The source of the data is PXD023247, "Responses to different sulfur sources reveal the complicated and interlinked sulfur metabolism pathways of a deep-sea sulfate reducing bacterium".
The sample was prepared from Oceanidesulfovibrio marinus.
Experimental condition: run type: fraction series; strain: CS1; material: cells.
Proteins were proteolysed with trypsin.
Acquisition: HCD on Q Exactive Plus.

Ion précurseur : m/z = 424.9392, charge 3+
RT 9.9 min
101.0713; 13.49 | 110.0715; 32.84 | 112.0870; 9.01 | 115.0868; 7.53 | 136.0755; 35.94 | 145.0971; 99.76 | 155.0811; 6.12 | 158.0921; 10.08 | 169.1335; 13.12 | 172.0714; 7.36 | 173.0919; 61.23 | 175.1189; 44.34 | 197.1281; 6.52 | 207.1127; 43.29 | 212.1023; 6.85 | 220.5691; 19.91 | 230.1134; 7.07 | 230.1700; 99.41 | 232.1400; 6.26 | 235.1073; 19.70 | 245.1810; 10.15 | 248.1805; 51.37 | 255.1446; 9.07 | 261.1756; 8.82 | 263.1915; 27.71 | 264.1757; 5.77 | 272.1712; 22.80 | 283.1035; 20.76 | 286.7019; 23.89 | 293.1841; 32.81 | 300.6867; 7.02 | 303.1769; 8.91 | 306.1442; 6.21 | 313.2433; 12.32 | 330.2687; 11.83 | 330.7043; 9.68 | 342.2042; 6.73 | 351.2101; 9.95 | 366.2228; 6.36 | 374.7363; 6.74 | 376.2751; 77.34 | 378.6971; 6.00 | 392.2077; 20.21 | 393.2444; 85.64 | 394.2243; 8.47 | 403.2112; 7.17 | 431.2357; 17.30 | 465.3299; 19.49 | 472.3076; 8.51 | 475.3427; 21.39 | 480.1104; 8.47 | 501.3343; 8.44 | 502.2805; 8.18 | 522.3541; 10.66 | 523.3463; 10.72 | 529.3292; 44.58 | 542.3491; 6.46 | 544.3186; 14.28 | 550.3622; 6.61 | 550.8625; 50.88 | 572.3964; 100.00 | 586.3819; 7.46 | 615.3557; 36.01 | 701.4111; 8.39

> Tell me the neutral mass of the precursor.
Computed: 1271.796 Da. Method: (m/z − 1.00728) × 3.

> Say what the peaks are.
y1	376.2751
y2	475.3427
y3	572.3964
y3²⁺	286.7019
y4²⁺	465.3299
y5²⁺	522.3541
y6²⁺	550.8625
y7²⁺	586.3819
b2	173.0919
b3	230.1134
b5	701.4111
b5²⁺	351.2101
y6-NH3²⁺	542.3491
b2-H2O	155.0811
b3-H2O	212.1023
b5-H2O²⁺	342.2042
a2	145.0971
internal GNK(+229.16)	529.3292
whole tag	230.1700

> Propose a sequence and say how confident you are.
{"TAGNK(+229.16)PVK(+229.16)": 0.99}